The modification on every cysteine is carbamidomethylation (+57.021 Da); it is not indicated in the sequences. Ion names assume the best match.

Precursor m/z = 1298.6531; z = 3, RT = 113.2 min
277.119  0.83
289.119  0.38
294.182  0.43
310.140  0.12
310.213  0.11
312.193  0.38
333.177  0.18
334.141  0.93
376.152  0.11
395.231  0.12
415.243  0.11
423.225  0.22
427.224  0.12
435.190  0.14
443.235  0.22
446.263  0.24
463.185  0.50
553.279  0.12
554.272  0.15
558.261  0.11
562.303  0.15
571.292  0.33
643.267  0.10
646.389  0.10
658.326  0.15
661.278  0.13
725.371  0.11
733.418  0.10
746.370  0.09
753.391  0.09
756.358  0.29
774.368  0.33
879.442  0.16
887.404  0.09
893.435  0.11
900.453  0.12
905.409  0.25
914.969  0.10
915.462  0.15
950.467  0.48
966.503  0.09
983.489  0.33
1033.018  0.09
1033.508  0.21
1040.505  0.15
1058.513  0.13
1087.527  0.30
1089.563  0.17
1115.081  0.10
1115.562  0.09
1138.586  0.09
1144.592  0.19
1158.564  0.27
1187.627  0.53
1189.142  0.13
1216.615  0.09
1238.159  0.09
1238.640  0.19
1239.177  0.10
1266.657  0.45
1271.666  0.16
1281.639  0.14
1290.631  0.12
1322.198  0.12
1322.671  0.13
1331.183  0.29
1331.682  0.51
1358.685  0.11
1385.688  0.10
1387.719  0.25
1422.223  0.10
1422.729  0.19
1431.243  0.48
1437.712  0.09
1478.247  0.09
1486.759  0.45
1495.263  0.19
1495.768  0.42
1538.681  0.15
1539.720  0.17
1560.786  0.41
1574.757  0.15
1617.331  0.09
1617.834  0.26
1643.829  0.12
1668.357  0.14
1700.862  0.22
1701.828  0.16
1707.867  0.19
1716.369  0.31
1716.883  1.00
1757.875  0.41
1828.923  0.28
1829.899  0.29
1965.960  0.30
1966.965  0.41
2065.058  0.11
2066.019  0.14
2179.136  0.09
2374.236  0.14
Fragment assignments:
| m/z | ion |
|---|---|
| 333.18 | y3 |
| 446.26 | y4 |
| 646.39 | y6 |
| 733.42 | y7 |
| 893.44 | y8 |
| 950.47 | y9 |
| 1087.53 | y10 |
| 1158.56 | y11 |
| 1271.67 | y12 |
| 1385.69 | y13 |
| 1700.86 | y16 |
| 1757.88 | y17 |
| 879.44 | y17(2+) |
| 1828.92 | y18 |
| 914.97 | y18(2+) |
| 1965.96 | y19 |
| 983.49 | y19(2+) |
| 2065.06 | y20 |
| 1033.02 | y20(2+) |
| 1089.56 | y21(2+) |
| 2374.24 | y23 |
| 1187.63 | y23(2+) |
| 1238.16 | y24(2+) |
| 1266.66 | y25(2+) |
| 1331.18 | y26(2+) |
| 1387.72 | y27(2+) |
| 1431.24 | y28(2+) |
| 1495.26 | y29(2+) |
| 1560.79 | y30(2+) |
| 1617.33 | y31(2+) |
| 1716.37 | y33(2+) |
| 334.14 | b3 |
| 463.19 | b4 |
| 661.28 | b6 |
| 774.37 | b7 |
| 905.41 | b8 |
| 1829.90 | b17 |
| 2066.02 | b19 |
| 1033.51 | b19(2+) |
| 1322.67 | y26-NH3(2+) |
| 1422.22 | y28-H2O(2+) |
| 1422.73 | y28-NH3(2+) |
| 1486.76 | y29-NH3(2+) |
| 1707.87 | y33-NH3(2+) |
| 643.27 | b6-H2O |
| 756.36 | b7-H2O |
| 887.40 | b8-H2O |
| 435.19 | a4 |
| 746.37 | a7 |
| 277.12 | internal FE |
| 294.18 | internal PTL-H2O |
| 310.21 | internal PVL |
| 312.19 | internal PTL |
| 443.24 | internal PTLM |
| 571.29 | internal PTLMQ |
| 658.33 | internal PTLMQS |
| 1331.68 | y26(2+) 13C |
| 1495.77 | y29(2+) 13C |
| 1617.83 | y31(2+) 13C |
| 1716.88 | y33(2+) 13C |
| 1966.97 | y19 13C |
Candidate sequences:
1) DAFEPTLMQSLEGTPVLVHAGPFANIAHGCSSILADK (almost certain)
Molecular formula: C172H269N45O54S2; Theoretical neutral mass: 3892.9128 Da; Backbone bonds with an ion: 27 of 36; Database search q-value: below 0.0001; Residues the ladder does not order: D1-F3, P5-T6, P15-V16, P22-A24, S32-I33, A35-K37

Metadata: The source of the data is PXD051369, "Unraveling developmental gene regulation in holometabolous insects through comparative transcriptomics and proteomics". Sample from Bombyx mori. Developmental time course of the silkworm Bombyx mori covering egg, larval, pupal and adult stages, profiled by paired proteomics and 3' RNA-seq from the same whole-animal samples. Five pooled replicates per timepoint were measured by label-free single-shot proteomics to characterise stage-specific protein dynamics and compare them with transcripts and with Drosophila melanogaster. The sample: material: whole animal; time: pupa, day 3 post-pupation; stage: pupa. Peptides were generated by digestion with trypsin. Instrument: Orbitrap Exploris 480; fragmentation: HCD.